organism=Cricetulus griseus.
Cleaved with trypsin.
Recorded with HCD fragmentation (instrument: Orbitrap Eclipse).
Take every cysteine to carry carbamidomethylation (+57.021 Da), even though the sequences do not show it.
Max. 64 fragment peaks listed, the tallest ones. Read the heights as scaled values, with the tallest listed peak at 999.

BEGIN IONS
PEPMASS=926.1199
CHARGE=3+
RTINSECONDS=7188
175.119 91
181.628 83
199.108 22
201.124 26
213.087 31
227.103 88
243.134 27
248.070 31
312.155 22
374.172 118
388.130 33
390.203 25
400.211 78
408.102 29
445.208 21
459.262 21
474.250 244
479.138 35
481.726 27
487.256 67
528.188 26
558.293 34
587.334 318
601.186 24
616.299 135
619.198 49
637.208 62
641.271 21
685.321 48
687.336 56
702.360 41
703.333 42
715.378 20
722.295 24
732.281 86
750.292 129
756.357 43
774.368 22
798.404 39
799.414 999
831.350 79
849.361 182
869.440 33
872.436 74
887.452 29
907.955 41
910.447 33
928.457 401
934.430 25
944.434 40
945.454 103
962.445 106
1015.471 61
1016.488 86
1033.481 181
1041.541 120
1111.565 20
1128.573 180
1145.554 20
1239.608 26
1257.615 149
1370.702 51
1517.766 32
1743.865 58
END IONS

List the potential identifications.
SCCASALVLAPEFLESLEPDLPAMR
Probability correct: 99%
Runners-up: none

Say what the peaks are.
175.12 is y_1, 199.11 is internal-PE-CO, 201.12 is internal-SL, 213.09 is internal-PD, 227.10 is internal-PE, 243.13 is internal-LE, 248.07 is b_2, 374.17 is internal-PEF, 390.20 is internal-EFL, 400.21 is y_7²⁺, 408.10 is b_3, 445.21 is internal-APEF, 474.25 is y_4, 479.14 is b_4, 487.26 is internal-PEFL, 587.33 is y_5, 616.30 is internal-PEFLE, 619.20 is b_6-H2O, 637.21 is b_6, 702.36 is y_6, 703.33 is internal-PEFLES, 722.30 is a_7, 732.28 is b_7-H2O, 750.29 is b_7, 799.41 is y_7, 831.35 is b_8-H2O, 849.36 is b_8, 872.44 is y_15²⁺, 907.96 is y_16²⁺, 910.45 is y_8-H2O, 928.46 is y_8, 944.43 is b_9-H2O, 962.45 is b_9, 1015.47 is b_10-H2O, 1033.48 is b_10, 1041.54 is y_9, 1128.57 is y_10, 1239.61 is y_11-H2O, 1257.62 is y_11, 1370.70 is y_12, 1517.77 is y_13, 1743.87 is y_15

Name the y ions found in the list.
y1, y4, y5, y6, y7, y8, y9, y10, y11, y12, y13, y15 and y16.